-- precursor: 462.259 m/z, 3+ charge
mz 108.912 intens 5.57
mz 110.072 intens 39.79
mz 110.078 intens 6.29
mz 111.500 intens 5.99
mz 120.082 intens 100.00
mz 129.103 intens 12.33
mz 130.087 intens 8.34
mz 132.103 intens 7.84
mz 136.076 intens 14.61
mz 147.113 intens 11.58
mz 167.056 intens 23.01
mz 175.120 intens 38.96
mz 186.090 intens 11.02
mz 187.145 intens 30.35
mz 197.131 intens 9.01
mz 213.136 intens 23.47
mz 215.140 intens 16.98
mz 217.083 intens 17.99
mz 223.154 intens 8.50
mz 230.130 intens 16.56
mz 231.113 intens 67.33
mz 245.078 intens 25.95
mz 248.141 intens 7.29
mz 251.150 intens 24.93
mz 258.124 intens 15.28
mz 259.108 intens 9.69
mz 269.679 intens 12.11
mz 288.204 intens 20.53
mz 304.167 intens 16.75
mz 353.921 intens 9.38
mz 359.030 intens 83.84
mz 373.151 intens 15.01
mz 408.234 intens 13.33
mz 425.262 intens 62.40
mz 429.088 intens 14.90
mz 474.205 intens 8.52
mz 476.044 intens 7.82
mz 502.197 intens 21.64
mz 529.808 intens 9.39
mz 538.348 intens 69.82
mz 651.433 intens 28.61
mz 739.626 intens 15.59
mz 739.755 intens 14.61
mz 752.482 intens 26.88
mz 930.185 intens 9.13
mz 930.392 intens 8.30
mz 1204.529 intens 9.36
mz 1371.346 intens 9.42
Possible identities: {"QFDELTLLHLR": "very strong, 99%"}
Modified residues: none | Formula: C63H101N17O18 | Cleavages seen: 6 of 10 | Order taken from the database: Q1-L5
Matched peaks: 110.07: imm(H); 120.08: imm(F); 175.12: y1; 187.15: internal LT-CO; 197.13: internal LT-H2O; 213.14: y3²⁺; 215.14: internal LT; 217.08: internal DE-CO; 223.15: internal LH-CO; 245.08: internal DE; 248.14: a2; 251.15: internal LH; 258.12: b2-H2O; 259.11: b2-NH3; 269.68: y4²⁺; 288.20: y2; 373.15: b3-H2O; 408.23: y3-NH3; 425.26: y3; 502.20: b4-H2O; 538.35: y4; 651.43: y5; 752.48: y6

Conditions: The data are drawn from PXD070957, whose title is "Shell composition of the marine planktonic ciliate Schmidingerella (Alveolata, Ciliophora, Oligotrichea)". Conditions of this sample: organism: Schmidingerella; strain: SPMC 176; material: shells; medium: artificial seawater with f/2 medium, fed Heterocapsa triquetra and Isochrysis galbana; extract: proteinase K then trypsin digest. Digestion of the proteins employed trypsin. The spectra come from Q Exactive, and fragmentation was by HCD.